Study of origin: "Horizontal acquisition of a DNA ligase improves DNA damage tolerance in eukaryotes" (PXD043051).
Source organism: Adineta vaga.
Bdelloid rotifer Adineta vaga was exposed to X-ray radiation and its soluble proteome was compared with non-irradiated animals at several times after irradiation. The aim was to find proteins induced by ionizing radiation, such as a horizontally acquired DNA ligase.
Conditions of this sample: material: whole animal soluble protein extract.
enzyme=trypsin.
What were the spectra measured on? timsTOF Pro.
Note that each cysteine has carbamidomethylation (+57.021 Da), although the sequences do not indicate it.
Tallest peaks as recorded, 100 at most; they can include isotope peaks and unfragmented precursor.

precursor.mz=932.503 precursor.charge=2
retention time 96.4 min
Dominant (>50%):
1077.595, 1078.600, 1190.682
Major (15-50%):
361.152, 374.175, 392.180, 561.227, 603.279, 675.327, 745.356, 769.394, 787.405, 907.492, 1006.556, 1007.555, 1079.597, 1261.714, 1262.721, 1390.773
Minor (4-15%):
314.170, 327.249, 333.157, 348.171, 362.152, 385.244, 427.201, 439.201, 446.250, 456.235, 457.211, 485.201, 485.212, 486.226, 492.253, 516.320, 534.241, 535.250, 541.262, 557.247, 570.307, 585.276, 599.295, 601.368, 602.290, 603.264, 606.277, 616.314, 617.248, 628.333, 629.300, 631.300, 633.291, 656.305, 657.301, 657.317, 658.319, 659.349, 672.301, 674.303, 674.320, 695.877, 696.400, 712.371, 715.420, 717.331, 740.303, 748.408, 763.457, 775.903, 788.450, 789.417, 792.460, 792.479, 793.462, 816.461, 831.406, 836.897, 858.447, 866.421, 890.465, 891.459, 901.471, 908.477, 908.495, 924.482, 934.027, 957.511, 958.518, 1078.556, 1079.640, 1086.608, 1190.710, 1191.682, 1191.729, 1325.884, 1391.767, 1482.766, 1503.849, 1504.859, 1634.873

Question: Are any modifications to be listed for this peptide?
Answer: Modifications to report: none.

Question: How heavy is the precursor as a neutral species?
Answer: Computed: 1862.991 Da. Method: (m/z − 1.00728) × 2.

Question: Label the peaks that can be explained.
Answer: 516.320: y4 | 792.460: y6 +LY | 907.492: y7 +D | 1006.556: y8 +V | 1077.595: y9 +A | 1190.682: y10 +L | 1261.714: y11 +A | 1390.773: y12 +E | 695.877: y12(2+) | 1503.849: y13 +L | 1634.873: y14 +M | 361.152: b3 +TQM | 603.279: b5 +LE | 674.320: b6 +A | 787.405: b7 +L | 858.447: b8 +A | 957.511: b9 +V | 890.465: y7-NH3 | 456.235: b4-H2O | 457.211: b4-NH3 | 585.276: b5-H2O | 656.305: b6-H2O | 769.394: b7-H2O | 333.157: a3 | 314.170: internal LEA | 374.175: internal MLE | 392.180: internal DLY | 362.152: b3 13C | 793.462: y6 13C | 908.495: y7 13C | 1007.555: y8 13C | 1078.600: y9 13C | 1079.597: y9 13C2 | 1191.682: y10 13C | 1262.721: y11 13C | 1391.767: y12 13C | 1504.859: y13 13C

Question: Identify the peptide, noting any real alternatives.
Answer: TQMLEALAVDLYVLER [confident]

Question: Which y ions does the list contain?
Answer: y4, y6, y7, y8, y9, y10, y11, y12, y13 and y14.